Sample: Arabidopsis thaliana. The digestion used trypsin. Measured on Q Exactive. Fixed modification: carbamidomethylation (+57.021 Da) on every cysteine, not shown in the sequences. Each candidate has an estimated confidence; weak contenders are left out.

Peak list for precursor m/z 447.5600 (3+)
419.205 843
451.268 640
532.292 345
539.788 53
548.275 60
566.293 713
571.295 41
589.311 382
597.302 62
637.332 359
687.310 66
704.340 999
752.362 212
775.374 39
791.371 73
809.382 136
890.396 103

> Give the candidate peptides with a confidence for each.
RFDLGDADYLR
Confidence: 99%

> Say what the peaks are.
mz,ion
419.205,b3
451.268,y3
532.292,b4
566.293,y4
571.295,b5-18
589.311,b5
637.332,y5
687.310,b6-17
704.340,b6
752.362,y6
775.374,b7
791.371,y7-18
809.382,y7
890.396,b8

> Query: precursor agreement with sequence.
By calculation the m/z is 447.5580, which means an error of +4.5 ppm.